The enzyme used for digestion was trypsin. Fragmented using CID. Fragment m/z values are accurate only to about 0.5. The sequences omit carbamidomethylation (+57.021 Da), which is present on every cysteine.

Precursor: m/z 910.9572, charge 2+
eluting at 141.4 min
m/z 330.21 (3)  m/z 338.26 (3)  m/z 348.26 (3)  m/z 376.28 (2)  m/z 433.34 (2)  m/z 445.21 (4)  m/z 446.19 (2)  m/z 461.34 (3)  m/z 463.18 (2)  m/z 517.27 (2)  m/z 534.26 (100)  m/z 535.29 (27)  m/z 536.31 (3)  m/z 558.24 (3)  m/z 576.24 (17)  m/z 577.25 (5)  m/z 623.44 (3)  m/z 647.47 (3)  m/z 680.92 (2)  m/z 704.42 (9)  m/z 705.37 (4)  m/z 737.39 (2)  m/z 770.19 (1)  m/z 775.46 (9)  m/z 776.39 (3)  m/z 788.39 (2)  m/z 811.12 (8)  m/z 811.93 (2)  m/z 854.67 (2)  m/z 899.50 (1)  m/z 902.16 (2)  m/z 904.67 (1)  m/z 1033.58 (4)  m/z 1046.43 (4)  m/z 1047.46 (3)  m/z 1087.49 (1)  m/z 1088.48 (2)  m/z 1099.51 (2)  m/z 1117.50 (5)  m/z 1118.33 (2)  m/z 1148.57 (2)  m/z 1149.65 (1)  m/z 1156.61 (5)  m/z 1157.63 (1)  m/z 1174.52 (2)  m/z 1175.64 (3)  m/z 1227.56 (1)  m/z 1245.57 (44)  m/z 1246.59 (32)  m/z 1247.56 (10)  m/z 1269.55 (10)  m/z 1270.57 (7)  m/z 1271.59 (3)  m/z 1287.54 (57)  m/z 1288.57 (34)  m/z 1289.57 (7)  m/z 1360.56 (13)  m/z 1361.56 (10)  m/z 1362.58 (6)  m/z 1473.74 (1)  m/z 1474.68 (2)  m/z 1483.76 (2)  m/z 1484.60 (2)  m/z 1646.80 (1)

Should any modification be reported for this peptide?
The answer is no.

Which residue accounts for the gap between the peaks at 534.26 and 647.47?
For a gap of 113.21, the match is leucine or isoleucine (L/I), with residue mass 113.08.

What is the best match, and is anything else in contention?
1. LSFLDPDEEAGIPVYR [firm]

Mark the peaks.
330.21 b3-H2O; 338.26 y2; 348.26 b3; 433.34 a4; 461.34 b4; 534.26 y4; 535.29 y4 13C; 558.24 b5-H2O; 576.24 b5; 577.25 b5 13C; 623.44 y11++; 647.47 y5; 704.42 y6; 705.37 y6 13C; 737.39 y13++; 775.46 y7; 776.39 y7 13C; 788.39 b7; 811.12 y14++; 902.16 precursor-H2O++; 1033.58 y9; 1046.43 b9; 1047.46 b9 13C; 1099.51 b10-H2O; 1117.50 b10; 1118.33 b10 13C; 1156.61 b11-H2O; 1157.63 b11-H2O 13C; 1174.52 b11; 1227.56 y11-H2O; 1245.57 y11; 1246.59 y11 13C; 1269.55 b12-H2O; 1287.54 b12; 1288.57 b12 13C; 1360.56 y12; 1361.56 y12 13C; 1483.76 b14; 1484.60 b14 13C; 1646.80 b15

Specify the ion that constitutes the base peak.
The signal at m/z 534.26 corresponds to y4, namely the last 4 residues (PVYR), charge 1+.

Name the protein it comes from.
2-oxoisovalerate dehydrogenase subunit alpha (A0A8W8HNG8), residues 52 to 67; number of other genes with the same peptide: 1.

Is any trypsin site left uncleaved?
None present.

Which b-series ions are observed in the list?
b3, b4, b5, b7, b9, b10, b11, b12, b14 and b15.